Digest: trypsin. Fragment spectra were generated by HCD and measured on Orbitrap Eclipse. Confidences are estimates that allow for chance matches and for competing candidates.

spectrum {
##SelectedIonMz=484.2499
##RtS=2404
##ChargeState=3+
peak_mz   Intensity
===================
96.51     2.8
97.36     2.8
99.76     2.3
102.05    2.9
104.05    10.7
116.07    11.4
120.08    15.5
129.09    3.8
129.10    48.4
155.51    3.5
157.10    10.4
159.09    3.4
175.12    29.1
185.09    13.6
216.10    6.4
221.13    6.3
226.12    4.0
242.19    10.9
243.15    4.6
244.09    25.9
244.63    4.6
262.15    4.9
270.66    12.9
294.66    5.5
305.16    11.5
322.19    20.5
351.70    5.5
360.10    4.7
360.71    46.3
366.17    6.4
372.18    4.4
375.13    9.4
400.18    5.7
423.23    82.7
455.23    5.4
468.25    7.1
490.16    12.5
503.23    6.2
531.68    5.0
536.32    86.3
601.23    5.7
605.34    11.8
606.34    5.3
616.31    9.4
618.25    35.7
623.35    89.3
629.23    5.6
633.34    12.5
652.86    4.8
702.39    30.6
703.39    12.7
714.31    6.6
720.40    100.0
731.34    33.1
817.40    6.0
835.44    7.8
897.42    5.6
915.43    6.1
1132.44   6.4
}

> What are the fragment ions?
175.12 → y1
322.19 → y2
423.23 → y3
536.32 → y4
623.35 → y5
720.40 → y6
360.71 → y6^2+
242.19 → b2
616.31 → b5
731.34 → b6
366.17 → b6^2+
915.43 → b8
305.16 → y2-17
605.34 → y5-18
702.39 → y6-18
351.70 → y6-18^2+
714.31 → b6-17
897.42 → b8-18
157.10 → int. PS-28
185.09 → int. PS
216.10 → int. NE-28
243.15 → int. KN
244.09 → int. NE
490.16 → int. NEMD
503.23 → int. KNEM
102.05 → imm E
104.05 → imm M
120.08 → imm F

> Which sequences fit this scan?
IKNEMDPSLTFR
Assignment confidence: confident, 98%

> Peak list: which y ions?
y1, y2, y3, y4, y5 and y6.

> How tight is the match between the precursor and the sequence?
That is an error of -0.5 ppm, since the calculated m/z is 484.2501.